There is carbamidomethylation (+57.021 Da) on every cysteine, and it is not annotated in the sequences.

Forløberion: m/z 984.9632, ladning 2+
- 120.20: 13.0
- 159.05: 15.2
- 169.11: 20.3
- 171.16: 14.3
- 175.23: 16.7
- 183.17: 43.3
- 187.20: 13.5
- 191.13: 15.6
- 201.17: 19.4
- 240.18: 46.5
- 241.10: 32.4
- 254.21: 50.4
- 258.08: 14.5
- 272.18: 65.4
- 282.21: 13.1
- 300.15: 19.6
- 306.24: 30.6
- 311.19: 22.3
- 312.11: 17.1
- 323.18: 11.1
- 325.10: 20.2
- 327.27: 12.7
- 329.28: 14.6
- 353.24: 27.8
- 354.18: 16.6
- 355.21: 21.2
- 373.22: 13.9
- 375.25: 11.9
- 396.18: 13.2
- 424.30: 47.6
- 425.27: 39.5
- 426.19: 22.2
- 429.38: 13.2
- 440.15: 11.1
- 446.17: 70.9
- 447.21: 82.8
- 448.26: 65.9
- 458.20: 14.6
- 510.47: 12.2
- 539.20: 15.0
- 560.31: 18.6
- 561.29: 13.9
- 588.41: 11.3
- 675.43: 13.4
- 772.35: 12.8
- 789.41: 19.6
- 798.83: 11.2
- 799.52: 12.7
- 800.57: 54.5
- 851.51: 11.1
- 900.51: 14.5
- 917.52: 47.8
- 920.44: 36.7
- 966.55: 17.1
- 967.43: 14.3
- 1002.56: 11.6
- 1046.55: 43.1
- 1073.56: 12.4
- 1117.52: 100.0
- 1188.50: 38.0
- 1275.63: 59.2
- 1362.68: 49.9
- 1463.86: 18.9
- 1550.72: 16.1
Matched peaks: 175.23 is y1, 373.22 is y3, 588.41 is y5, 675.43 is y6, 789.41 is y7, 917.52 is y8, 1046.55 is y9, 1117.52 is y10, 1188.50 is y11, 1275.63 is y12, 1362.68 is y13, 1550.72 is y15, 201.17 is b2, 355.21 is y3-H2O, 772.35 is y7-NH3, 900.51 is y8-NH3, 183.17 is b2-H2O, 254.21 is b3-H2O or y2-H2O, 272.18 is y2 or b3, 120.20 is imm F
Best hit: ISAFSTSSAAEQNSNTTPR
Chance of being right: 0.98
Alternatives: -
PTMs: none | Formula: C80H129N25O33 | Calculated mass: 1967.9185 Da | Mass error: -3.4 ppm | Share of listed intensity explained: 39% | Bond coverage: 13 of 18 | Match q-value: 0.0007 | Organism: Homo sapiens | Measured neutral mass: 1967.912 Da | Peptide ends: one end was not made by the enzyme | Order not fixed by the main ion series: I1-S2, A3-F4, S5-T6, N15-T16, T17-P18

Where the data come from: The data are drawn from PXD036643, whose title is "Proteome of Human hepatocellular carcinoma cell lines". Biological source: Homo sapiens. Conditions of this sample: run type: fraction series; strain: HCCLM3; material: cultured cells; health: hepatocellular carcinoma; medium: DMEM with 10% fetal bovine serum; extract: whole-cell lysate tryptic peptides, high-pH reversed-phase fractionated; fraction: 3. The peptides result from digestion with trypsin. Instrument: Q Exactive HF, HCD. Low-resolution MS/MS; allow 0.5 m/z on fragment masses.